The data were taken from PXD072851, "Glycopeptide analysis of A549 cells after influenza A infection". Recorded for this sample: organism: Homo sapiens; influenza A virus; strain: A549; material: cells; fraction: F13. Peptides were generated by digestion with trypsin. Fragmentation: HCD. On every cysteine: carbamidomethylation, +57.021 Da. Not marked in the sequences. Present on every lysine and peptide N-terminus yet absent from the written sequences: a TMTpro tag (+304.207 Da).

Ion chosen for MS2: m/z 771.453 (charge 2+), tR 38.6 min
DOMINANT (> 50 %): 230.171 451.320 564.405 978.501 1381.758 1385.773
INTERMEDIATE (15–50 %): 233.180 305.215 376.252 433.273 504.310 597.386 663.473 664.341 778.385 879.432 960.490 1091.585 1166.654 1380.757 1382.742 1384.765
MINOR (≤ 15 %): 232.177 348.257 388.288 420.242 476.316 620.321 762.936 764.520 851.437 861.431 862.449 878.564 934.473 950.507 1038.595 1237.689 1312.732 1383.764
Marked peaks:
451.320 → y1 +K
564.405 → y2 +I
663.473 → y3 +V
764.520 → y4 +T
878.564 → y5 +N
1038.595 → y6 +C
1166.654 → y8 +GA
376.252 → b1 +A
433.273 → b2 +G
504.310 → b3 +A
664.341 → b4 +C
778.385 → b5 +N
879.432 → b6 +T
978.501 → b7 +V
1091.585 → b8 +I
960.490 → b7-H2O
348.257 → a1
476.316 → a3
851.437 → a6
950.507 → a7
762.936 → p-NH3 2+
305.215 → whole tag
Top candidate: AGACNTVIK
Confidence: very strong
Theoretical neutral mass: 1540.8892 Da
Explained intensity: 61%
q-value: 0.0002
Protein's organism: Homo sapiens
Neutral mass: 1540.891 Da